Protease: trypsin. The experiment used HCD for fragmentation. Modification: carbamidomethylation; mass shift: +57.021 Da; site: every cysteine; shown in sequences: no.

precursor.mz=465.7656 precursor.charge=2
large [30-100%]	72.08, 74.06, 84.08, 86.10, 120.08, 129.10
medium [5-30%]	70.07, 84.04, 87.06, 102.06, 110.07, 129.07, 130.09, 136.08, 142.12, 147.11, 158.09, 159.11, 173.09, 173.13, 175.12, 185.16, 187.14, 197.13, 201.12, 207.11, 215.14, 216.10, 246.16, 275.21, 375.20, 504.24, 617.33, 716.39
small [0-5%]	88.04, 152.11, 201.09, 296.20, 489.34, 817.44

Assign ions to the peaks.
72.08 -> Imm-V | 74.06 -> Imm-T | 84.04 -> Imm-E-18 | 86.10 -> Imm-L/I | 102.06 -> Imm-E | 158.09 -> y1-17 | 173.09 -> int EA-28 | 173.13 -> int TV-28 | 175.12 -> y1 | 187.14 -> a2 | 197.13 -> b2-18 | 201.09 -> int EA | 201.12 -> int TV | 215.14 -> b2 | 246.16 -> y2 | 296.20 -> b3-18 | 375.20 -> y3 | 504.24 -> y4 | 617.33 -> y5 | 716.39 -> y6 | 817.44 -> y7

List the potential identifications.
{"LTVIEEAR": "99%"}

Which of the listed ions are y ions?
y1, y2, y3, y4, y5, y6 and y7.

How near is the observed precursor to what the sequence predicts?
m/z (calc) = 465.7664; error = -1.7 ppm.

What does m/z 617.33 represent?
The peak at m/z 617.33 is the ion y5, which here means the last 5 residues (IEEAR), charge 1+.